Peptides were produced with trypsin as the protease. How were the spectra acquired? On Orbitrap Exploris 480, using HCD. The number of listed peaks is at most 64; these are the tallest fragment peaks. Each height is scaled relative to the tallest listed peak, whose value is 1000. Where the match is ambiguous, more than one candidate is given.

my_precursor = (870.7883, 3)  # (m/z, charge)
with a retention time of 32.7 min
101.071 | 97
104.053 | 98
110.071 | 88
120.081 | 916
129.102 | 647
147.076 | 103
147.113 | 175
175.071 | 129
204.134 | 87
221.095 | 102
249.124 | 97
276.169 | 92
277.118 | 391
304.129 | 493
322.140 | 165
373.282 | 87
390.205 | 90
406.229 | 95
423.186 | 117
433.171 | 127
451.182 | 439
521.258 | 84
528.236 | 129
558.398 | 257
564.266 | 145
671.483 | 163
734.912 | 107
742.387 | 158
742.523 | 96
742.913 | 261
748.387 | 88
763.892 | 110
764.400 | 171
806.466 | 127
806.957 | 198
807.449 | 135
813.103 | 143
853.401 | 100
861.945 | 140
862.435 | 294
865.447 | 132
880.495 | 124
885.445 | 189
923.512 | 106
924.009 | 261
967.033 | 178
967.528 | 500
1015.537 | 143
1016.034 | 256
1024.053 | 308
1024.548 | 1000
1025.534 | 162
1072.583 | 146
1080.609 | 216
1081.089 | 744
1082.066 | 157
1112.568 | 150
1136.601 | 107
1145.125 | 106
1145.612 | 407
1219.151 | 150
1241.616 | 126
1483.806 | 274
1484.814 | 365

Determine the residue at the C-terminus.
That is lysine (K).

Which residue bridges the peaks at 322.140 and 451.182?
They sit 129.042 apart, and that matches glutamate (E) (residue mass 129.043).

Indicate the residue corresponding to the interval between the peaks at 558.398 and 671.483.
Subtraction gives 113.085, which matches the residue mass of leucine or isoleucine (L/I) (113.084).

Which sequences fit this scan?
SSFELNSSFKPSGDQEQAIGKLLK
Match confidence: confident, 99%
Other possibilities: n/a

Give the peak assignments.
m/z 147.113: y1
m/z 373.282: y3
m/z 558.398: y5
m/z 671.483: y6
m/z 742.523: y7
m/z 1483.806: y14
m/z 806.466: y15++
m/z 923.512: y17++
m/z 967.033: y18++
m/z 1024.053: y19++
m/z 1145.125: y21++
m/z 175.071: b2
m/z 322.140: b3
m/z 451.182: b4
m/z 564.266: b5
m/z 129.102: y1-H2O
m/z 1015.537: y19-NH3++
m/z 1136.601: y21-NH3++
m/z 304.129: b3-H2O
m/z 433.171: b4-H2O
m/z 147.076: a2
m/z 423.186: a4
m/z 390.205: internal FEL
m/z 101.071: imm Q
m/z 120.081: imm F
m/z 1016.034: y19-NH3++ isotope
m/z 1484.814: y14 isotope

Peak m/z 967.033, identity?
The ion y18++ gives the peak at m/z 967.033; it corresponds to the last 18 residues (SSFKPSGDQEQAIGKLLK), charge 2+.

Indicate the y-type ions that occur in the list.
y1, y3, y5, y6, y7, y14, y15, y17, y18, y19 and y21.

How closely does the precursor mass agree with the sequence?
Against the calculated m/z of 870.7852, the error is +3.6 ppm.

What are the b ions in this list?
b2, b3, b4 and b5.